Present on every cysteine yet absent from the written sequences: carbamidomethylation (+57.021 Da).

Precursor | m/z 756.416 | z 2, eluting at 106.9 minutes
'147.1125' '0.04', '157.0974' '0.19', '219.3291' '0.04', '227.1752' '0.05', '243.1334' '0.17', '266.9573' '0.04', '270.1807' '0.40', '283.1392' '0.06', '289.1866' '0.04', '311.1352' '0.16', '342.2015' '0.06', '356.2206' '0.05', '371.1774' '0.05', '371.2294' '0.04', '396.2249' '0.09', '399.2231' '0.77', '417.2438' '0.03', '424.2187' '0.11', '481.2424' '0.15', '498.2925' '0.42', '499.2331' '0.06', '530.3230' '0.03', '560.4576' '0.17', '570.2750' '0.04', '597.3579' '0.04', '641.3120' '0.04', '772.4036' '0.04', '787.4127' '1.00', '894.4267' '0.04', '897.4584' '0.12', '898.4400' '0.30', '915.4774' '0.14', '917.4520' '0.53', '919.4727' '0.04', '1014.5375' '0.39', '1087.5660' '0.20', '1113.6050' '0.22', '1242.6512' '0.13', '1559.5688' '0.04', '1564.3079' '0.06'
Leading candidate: (carb)-LLEVVQPCLQAAK - 99%
Mods: carbamylation on the N-terminus
Explained intensity: 68%
Bond coverage: 10 of 12
Protein's organism: Homo sapiens
What each peak is: y1 at 147.1125, b1 at 157.0974, int(LE) at 243.1334, b2 at 270.1807, y3 at 289.1866, int(LEV) at 342.2015, a3 at 371.2294, b3 at 399.2231, y4 at 417.2438, b4 at 498.2925, int(QPCL) at 499.2331, y5 at 530.3230, b5 at 597.3579, y7 at 787.4127, y8-NH3 at 898.4400, y8 at 915.4774, y9 at 1014.5375, y10 at 1113.6050, y11 at 1242.6512

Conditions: The sample is from Homo sapiens. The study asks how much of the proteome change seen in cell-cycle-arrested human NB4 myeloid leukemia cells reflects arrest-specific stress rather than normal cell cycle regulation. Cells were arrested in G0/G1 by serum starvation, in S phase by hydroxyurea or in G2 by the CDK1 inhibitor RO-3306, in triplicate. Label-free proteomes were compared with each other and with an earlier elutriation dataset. The sample: strain: NB4; material: cells; medium: RPMI-1640; method: label-free nanoLC-MS/MS, Q Exactive, Top10 HCD. Digest: trypsin. Fragmentation | HCD.